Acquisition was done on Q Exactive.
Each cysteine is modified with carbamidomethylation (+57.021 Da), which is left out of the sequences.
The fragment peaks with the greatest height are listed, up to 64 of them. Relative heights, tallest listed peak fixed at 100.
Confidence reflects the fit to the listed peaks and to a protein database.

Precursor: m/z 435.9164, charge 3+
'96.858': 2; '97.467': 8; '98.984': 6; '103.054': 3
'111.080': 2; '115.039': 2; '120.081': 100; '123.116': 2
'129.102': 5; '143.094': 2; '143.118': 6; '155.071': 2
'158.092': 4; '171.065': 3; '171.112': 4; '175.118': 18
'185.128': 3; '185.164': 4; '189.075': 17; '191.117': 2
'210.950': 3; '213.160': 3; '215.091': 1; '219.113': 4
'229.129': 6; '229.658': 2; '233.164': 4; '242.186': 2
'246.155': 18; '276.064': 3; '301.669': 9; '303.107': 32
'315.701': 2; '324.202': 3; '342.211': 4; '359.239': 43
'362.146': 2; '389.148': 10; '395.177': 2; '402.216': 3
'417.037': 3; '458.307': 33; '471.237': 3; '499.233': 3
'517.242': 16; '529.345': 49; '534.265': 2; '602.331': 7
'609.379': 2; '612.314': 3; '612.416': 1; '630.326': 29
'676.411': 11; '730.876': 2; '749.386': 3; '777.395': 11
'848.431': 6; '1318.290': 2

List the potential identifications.
KLCDIFAVLAR
Match confidence: confident, 99%
Other candidates: none in contention

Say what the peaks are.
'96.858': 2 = none; '97.467': 8 = none; '98.984': 6 = none; '103.054': 3 = none
'111.080': 2 = none; '115.039': 2 = none; '120.081': 100 = imm(F); '123.116': 2 = none
'129.102': 5 = none; '143.094': 2 = none; '143.118': 6 = internal AV-CO; '155.071': 2 = none
'158.092': 4 = y1-NH3; '171.065': 3 = none; '171.112': 4 = internal AV; '175.118': 18 = y1
'185.128': 3 = internal LA; '185.164': 4 = internal VL-CO; '189.075': 17 = none; '191.117': 2 = internal FA-CO
'210.950': 3 = none; '213.160': 3 = internal VL; '215.091': 1 = none; '219.113': 4 = internal FA
'229.129': 6 = y2-NH3; '229.658': 2 = y4 2+; '233.164': 4 = none; '242.186': 2 = b2
'246.155': 18 = y2; '276.064': 3 = internal CD; '301.669': 9 = none; '303.107': 32 = none
'315.701': 2 = none; '324.202': 3 = none; '342.211': 4 = y3-NH3; '359.239': 43 = y3
'362.146': 2 = none; '389.148': 10 = internal LCD; '395.177': 2 = none; '402.216': 3 = b3
'417.037': 3 = none; '458.307': 33 = y4; '471.237': 3 = none; '499.233': 3 = b4-H2O
'517.242': 16 = b4; '529.345': 49 = y5; '534.265': 2 = none; '602.331': 7 = a5
'609.379': 2 = none; '612.314': 3 = b5-H2O; '612.416': 1 = none; '630.326': 29 = b5
'676.411': 11 = y6; '730.876': 2 = none; '749.386': 3 = none; '777.395': 11 = b6
'848.431': 6 = b7; '1318.290': 2 = none

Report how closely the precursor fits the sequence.
The theoretical m/z is 435.9164, which gives an error of -0.1 ppm.